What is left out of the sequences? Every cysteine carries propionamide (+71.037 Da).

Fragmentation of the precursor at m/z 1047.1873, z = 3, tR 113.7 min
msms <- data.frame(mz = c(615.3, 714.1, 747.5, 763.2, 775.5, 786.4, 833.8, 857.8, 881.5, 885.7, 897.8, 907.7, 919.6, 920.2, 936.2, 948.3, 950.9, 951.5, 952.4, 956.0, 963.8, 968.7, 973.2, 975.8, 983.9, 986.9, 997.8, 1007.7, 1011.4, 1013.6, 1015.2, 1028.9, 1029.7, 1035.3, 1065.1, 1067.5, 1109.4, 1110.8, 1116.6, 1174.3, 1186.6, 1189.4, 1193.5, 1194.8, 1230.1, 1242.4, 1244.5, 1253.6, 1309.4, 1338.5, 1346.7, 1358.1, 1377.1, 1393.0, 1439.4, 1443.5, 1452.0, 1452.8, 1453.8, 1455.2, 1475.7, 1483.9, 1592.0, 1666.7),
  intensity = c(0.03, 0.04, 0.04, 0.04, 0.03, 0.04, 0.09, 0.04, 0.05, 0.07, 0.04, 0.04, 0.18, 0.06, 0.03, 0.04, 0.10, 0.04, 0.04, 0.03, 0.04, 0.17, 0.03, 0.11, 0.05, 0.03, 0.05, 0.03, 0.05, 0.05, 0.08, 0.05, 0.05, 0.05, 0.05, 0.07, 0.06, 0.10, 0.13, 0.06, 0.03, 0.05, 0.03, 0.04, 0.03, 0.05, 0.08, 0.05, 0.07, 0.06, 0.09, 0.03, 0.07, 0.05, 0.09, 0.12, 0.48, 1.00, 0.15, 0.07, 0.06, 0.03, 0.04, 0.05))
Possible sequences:
1. VHPDNTVFTYQGDGDLASIGTAEIIHAAAR (high, 90%)
Mods: none | Precursor error: +1.0 ppm | Intensity explained: 30% | Backbone bonds with an ion: 10 of 29 | From protein: 2-oxoglutarate oxidoreductase (CPZ25_019425, A0A4V1GMI4) | Location: 82-111 | Species: Eubacterium maltosivorans
Assignments:
- 747.5: y15^2
- 763.2: b7
- 833.8: y17^2
- 919.6: y19^2
- 950.9: b18-17^2 or b18-18^2
- 968.7: y28^3
- 1011.4: b9
- 1065.1: y21^2
- 1109.4: y11
- 1174.3: b10
- 1194.8: b23^2
- 1309.4: y13
- 1443.5: y28-17^2 or y28-18^2
- 1452.0: y28^2

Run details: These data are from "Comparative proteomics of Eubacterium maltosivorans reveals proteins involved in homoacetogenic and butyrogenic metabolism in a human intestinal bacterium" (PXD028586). The sample under study is from Eubacterium maltosivorans. Sample conditions: material: cells; time: late exponential phase. The digesting enzyme was trypsin. The spectra come from LTQ Orbitrap, and fragmentation was by CID. The fragment scans are low resolution (about ±0.5 m/z).